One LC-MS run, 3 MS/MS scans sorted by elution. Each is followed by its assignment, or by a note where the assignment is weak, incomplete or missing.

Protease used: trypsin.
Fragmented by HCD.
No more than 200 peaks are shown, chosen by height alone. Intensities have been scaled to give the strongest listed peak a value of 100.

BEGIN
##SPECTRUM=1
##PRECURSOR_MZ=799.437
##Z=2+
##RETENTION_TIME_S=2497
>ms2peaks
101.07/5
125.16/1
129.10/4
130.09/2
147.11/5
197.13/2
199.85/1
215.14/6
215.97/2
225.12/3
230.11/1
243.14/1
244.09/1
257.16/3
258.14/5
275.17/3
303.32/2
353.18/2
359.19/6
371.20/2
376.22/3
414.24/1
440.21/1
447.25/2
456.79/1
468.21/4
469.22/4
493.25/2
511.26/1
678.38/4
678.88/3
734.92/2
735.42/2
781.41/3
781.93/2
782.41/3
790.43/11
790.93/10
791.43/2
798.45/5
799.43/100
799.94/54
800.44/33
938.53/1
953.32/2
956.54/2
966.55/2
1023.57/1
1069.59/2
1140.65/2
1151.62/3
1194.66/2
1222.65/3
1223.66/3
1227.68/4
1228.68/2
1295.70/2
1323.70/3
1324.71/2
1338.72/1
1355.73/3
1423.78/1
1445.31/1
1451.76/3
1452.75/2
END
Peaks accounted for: imm(Q) 101.07, y1-H2O 129.10, y1-NH3 130.09, y1 147.11, a2 215.14, b2-H2O 225.12, internal TQ 230.11, b2 243.14, y2-H2O 257.16, y2-NH3 258.14, y2 275.17, b3-H2O 353.18, y3-NH3 359.19, b3 371.20, y3 376.22, b4-H2O 440.21, y4 447.25, b5-H2O 511.26, y13++ 678.38, y13++ isotope 678.88, y14++ 734.92, y14++ isotope 735.42, b7-NH3 781.41, b7-NH3 isotope 782.41, precursor-H2O++ 790.43, precursor-H2O++ isotope 790.93, precursor-H2O++ 2nd isotope 791.43, y9-H2O 938.53, y9 956.54, b9 966.55, b10 1023.57, y10 1069.59, y11 1140.65, b11 1151.62, a12 1194.66, b12 1222.65, b12 isotope 1223.66, y12 1227.68, y12 isotope 1228.68, b13 1323.70, b13 isotope 1324.71, y13-NH3 1338.72, y13 1355.73, b14 1451.76
Candidate sequences:
- EIQSAIRPAGQATQK (confidence 99%)
Modified residues: none
Bond coverage: 12 of 14
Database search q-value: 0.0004
Precursor neutral mass: 1596.859 Da
Residues the ladder does not order: R7-A9

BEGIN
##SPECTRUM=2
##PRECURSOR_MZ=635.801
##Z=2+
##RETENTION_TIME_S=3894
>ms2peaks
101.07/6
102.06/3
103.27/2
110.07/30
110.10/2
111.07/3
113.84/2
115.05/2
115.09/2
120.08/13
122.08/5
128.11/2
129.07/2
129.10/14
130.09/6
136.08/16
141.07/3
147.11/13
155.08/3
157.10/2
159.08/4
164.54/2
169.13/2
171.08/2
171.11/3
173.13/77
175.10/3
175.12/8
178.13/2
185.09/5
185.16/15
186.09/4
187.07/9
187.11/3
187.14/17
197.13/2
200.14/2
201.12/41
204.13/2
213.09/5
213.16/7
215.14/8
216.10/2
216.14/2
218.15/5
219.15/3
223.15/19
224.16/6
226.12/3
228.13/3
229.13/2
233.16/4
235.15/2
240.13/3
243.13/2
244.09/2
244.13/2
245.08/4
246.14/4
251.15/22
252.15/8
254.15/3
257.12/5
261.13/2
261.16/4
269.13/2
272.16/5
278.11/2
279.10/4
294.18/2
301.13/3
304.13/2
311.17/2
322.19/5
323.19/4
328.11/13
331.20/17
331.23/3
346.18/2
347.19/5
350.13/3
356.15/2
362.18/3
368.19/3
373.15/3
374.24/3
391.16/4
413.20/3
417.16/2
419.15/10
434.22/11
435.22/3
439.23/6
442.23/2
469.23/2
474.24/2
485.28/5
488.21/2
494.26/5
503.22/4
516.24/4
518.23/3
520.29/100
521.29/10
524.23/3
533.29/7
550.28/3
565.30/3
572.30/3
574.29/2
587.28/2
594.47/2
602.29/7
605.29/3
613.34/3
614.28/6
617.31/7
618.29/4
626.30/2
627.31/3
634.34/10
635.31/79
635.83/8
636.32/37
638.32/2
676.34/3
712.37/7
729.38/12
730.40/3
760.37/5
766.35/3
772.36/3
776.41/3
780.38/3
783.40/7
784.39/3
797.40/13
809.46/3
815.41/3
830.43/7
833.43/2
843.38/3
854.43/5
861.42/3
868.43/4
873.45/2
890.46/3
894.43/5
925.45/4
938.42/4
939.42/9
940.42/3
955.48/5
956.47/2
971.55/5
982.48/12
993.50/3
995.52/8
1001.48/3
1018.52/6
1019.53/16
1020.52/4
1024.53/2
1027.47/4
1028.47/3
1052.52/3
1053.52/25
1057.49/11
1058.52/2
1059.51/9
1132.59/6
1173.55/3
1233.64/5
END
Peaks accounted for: imm(E) 102.06, imm(F) 120.08, y1-H2O 129.10, y1-NH3 130.09, imm(Y) 136.08, y1 147.11, a2 159.08, b2 187.07, y2-H2O 216.14, y3 331.20, b4 417.16, y4 494.26, y6 712.37, y7 783.40, y8 854.43
Candidate sequences:
- ADETAAAFYPSK (confidence 90%)
Modified residues: none
Bond coverage: 7 of 11
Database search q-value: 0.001
Precursor neutral mass: 1269.587 Da
Residues the ladder does not order: A1-D2, E3-T4, A7-F8, P10-S11

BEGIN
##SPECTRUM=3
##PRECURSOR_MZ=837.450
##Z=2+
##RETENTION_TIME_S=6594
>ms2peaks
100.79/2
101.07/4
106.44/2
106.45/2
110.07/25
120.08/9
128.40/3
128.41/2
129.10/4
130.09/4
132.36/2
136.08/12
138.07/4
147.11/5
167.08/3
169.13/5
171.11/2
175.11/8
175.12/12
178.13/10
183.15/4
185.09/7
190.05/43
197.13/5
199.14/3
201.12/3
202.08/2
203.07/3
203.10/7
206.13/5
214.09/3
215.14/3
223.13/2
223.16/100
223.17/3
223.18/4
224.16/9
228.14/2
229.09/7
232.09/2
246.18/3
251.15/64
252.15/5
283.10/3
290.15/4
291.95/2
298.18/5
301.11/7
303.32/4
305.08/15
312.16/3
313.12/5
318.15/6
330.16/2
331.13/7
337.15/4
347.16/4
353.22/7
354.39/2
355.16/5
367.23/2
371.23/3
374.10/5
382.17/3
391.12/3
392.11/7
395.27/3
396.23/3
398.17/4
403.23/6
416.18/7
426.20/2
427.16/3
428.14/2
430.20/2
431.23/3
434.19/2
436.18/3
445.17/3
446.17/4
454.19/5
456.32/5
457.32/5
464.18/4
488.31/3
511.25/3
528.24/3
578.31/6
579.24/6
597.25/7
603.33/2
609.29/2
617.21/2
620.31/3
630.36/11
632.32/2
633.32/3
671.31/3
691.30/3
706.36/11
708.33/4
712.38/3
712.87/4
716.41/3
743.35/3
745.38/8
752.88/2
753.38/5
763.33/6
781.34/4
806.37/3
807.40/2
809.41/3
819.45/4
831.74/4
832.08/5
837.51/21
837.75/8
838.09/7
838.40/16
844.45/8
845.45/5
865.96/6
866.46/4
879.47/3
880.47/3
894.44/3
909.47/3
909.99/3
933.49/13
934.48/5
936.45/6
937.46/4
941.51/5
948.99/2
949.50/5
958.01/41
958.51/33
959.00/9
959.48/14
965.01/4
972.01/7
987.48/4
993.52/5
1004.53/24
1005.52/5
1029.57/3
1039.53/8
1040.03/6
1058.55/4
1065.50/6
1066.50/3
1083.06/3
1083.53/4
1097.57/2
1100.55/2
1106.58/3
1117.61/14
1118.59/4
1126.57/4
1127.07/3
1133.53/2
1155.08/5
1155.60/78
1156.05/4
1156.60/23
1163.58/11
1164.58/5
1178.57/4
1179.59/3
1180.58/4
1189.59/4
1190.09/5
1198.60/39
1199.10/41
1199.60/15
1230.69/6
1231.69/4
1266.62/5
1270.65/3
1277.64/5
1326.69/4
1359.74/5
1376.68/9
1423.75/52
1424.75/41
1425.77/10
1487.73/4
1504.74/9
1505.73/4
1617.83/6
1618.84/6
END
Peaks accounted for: none
Candidate sequences: unassigned
Precursor neutral mass: 1672.885 Da